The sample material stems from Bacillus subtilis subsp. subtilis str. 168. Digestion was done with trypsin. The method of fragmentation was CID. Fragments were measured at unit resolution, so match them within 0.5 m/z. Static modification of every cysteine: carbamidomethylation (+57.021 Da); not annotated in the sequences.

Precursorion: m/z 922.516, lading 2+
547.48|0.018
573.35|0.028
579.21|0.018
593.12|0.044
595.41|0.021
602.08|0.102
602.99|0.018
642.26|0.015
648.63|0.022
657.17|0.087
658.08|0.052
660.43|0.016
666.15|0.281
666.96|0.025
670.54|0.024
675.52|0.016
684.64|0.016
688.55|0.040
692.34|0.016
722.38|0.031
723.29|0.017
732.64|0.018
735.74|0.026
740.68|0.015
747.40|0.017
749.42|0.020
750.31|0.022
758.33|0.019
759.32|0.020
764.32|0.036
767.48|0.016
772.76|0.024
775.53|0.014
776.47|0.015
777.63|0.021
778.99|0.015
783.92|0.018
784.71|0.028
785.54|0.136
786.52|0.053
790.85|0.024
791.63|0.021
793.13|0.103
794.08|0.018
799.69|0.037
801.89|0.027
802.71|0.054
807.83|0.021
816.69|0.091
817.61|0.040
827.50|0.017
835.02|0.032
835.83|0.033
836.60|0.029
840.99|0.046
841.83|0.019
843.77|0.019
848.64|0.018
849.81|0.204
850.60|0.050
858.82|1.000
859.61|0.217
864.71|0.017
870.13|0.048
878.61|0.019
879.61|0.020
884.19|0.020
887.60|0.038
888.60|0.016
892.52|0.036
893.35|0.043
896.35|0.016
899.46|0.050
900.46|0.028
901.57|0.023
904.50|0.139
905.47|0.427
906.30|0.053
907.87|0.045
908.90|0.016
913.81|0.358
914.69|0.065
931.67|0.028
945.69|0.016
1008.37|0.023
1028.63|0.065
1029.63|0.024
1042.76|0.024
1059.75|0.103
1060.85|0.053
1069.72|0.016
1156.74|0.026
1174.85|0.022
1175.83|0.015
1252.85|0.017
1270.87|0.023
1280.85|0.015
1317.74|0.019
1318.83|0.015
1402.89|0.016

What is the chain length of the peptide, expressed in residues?
16 residues in total.

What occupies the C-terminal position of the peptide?
Lysine (K).

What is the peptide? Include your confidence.
VLSVDRDNERISLSIK - 99%

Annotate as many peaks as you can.
y9+: 1059.75
y10+ +D: 1174.85
y11++ +R: 666.15
b6+: 670.54
b7+ +D: 785.54
b9+ +NE: 1028.63
b14++: 793.13
b15++ +I: 849.81
y7-NH3+: 799.69
y9-NH3+: 1042.76
y11-H2O++: 657.17
y7+ or y14++: 816.69
parent-H2O++: 913.81
b7+ iso1: 786.52
b9+ iso1: 1029.63
y9+ iso1: 1060.85
y10+ iso1: 1175.83

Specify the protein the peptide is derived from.
Small ribosomal subunit protein bS1 homolog (ypfD, P38494), residues 241 to 256.

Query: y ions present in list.
y9, y10 and y11.

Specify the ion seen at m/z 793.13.
The m/z 793.13 peak is b14++, meaning the first 14 residues (VLSVDRDNERISLS), charge 2+.